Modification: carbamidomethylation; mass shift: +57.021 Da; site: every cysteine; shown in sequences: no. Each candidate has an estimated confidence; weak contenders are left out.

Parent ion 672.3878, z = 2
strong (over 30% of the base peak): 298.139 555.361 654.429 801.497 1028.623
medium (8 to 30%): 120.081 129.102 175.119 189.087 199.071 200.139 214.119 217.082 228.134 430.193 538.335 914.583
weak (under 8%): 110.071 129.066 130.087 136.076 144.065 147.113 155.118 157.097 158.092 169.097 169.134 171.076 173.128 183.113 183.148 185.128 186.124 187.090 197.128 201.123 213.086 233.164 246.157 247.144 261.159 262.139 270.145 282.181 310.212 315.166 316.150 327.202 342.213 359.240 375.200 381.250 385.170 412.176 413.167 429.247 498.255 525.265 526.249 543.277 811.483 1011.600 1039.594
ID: DTVNIFVPVLAR
Assignment confidence: 99%
Alternatives: none
Elemental formula: C62H102N16O17 | Theoretical neutral mass: 1342.7609 Da | Error: +0.1 ppm | Explained intensity: 86% | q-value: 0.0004 | Precursor neutral mass: 1342.761 Da
Fragment assignments: imm. F = 120.08; y1-NH3 = 158.09; int. VP-CO = 169.13; int. TV-CO = 173.13; y1 = 175.12; int. TV-H2O = 183.11; int. LA = 185.13; int. VN-CO = 186.12; a2 = 189.09; int. VP = 197.13; b2-H2O = 199.07; int. NI-CO = 200.14; int. TV = 201.12; int. VN = 214.12; b2 = 217.08; int. NI = 228.13; int. IF-CO = 233.16; y2 = 246.16; int. FV = 247.14; int. IF = 261.16; b3-H2O = 298.14; int. PVL = 310.21; int. TVN = 315.17; b3 = 316.15; int. VNI = 327.20; y3-NH3 = 342.21; y3 = 359.24; int. NIF = 375.20; int. PVLA = 381.25; b4-NH3 = 413.17; b4 = 430.19; b5-H2O = 525.27; b5-NH3 = 526.25; y5-NH3 = 538.34; b5 = 543.28; y5 = 555.36; y6 = 654.43; y7 = 801.50; y8 = 914.58; y9-NH3 = 1011.60; y9 = 1028.62

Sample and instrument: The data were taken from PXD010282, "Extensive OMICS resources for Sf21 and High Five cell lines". The study covers Spodoptera frugiperda and Trichoplusia ni. Experimental condition: strain: Sf21; material: cells; extract: tryptic peptides, high pH reversed-phase prefractionated; method: MaxQuant Andromeda peak list, HCD FTMS. Proteolysis: trypsin. Note that fragments of known charge are reported as if singly charged.